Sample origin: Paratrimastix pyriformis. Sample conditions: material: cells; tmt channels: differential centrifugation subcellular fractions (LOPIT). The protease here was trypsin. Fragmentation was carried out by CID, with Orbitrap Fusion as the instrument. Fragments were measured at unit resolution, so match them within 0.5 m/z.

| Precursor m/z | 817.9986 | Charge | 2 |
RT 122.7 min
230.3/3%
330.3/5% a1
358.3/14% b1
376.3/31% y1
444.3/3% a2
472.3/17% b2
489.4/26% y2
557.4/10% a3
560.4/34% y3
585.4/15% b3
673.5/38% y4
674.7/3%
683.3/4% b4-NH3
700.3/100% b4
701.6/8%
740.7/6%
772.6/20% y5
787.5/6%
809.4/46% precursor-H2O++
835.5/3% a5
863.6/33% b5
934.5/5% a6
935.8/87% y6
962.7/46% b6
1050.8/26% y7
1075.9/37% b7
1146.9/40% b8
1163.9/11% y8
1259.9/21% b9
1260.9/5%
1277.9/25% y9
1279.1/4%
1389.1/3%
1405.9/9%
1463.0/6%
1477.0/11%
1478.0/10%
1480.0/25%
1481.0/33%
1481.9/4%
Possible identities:
- [+229.1629]-QNLDYVLALK[+229.1629]	0.99
Modified residues: a TMT 6/10/11-plex tag on the N-terminus and a TMT 6/10/11-plex tag on K10; Elemental formula: C70[13C]8H129N15[15N]2O20; Error: +1.1 ppm; Share of listed intensity explained: 84%; Bond coverage: 9 of 9; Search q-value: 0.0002; Protein: 40S ribosomal protein S9-2 (PAPYR_5108, A0ABQ8UIJ8); Species: Paratrimastix pyriformis; Order not fixed by the main ion series: none